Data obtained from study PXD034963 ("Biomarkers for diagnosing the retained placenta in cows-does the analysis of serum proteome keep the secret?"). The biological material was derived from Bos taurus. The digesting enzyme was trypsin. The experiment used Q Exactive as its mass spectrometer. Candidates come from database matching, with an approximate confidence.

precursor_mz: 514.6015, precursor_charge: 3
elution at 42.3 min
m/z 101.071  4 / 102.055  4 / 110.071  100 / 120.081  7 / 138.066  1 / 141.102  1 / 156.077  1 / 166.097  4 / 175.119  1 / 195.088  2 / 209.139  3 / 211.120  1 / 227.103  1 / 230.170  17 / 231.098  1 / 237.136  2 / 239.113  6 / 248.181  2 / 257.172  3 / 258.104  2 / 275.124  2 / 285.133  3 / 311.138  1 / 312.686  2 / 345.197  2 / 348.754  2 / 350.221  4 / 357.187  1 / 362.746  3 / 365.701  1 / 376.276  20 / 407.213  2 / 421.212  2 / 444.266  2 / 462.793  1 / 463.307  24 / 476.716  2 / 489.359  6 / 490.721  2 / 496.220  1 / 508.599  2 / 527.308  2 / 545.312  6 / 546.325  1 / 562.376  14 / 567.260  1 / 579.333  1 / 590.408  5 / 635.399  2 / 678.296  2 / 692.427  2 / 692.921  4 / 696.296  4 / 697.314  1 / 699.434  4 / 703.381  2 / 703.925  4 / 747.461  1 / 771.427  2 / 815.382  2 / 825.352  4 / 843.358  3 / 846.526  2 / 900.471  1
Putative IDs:
1. HTEQAEFHVSK[TMT6plex] (prob. 0.99)
Mods: a TMT 6/10/11-plex tag on K11 | Monoisotopic mass: 1540.7837 Da | Error: -0.7 ppm | Backbone bonds with an ion: 7 of 10 | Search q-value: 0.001 | Source protein: Serpin A3-5 (SERPINA3-5, A2I7N1) | Taxon: Bos taurus | Observed mass: 1540.783 Da | Order not shown by the fragments: H1-T2, E3-Q4, A5-E6
Matched peaks:
m/z 101.071  4 <imm Q> / 102.055  4 <imm E> / 110.071  100 <imm H> / 120.081  7 <imm F> / 138.066  1 <?> / 141.102  1 <?> / 156.077  1 <?> / 166.097  4 <?> / 175.119  1 <?> / 195.088  2 <?> / 209.139  3 <int. HV-CO> / 211.120  1 <a2> / 227.103  1 <?> / 230.170  17 <cleaved tag> / 231.098  1 <int. TE> / 237.136  2 <int. HV> / 239.113  6 <b2> / 248.181  2 <?> / 257.172  3 <?> / 258.104  2 <?> / 275.124  2 <b5-H2O++> / 285.133  3 <int. FH> / 311.138  1 <?> / 312.686  2 <?> / 345.197  2 <?> / 348.754  2 <?> / 350.221  4 <y4++> / 357.187  1 <?> / 362.746  3 <?> / 365.701  1 <?> / 376.276  20 <y1> / 407.213  2 <?> / 421.212  2 <?> / 444.266  2 <?> / 462.793  1 <?> / 463.307  24 <y2> / 476.716  2 <?> / 489.359  6 <?> / 490.721  2 <b8++> / 496.220  1 <b4> / 508.599  2 <precursor-H2O+++> / 527.308  2 <?> / 545.312  6 <?> / 546.325  1 <?> / 562.376  14 <y3> / 567.260  1 <?> / 579.333  1 <?> / 590.408  5 <?> / 635.399  2 <?> / 678.296  2 <?> / 692.427  2 <?> / 692.921  4 <?> / 696.296  4 <b6> / 697.314  1 <?> / 699.434  4 <y4> / 703.381  2 <?> / 703.925  4 <?> / 747.461  1 <?> / 771.427  2 <?> / 815.382  2 <?> / 825.352  4 <b7-H2O> / 843.358  3 <b7> / 846.526  2 <?> / 900.471  1 <?>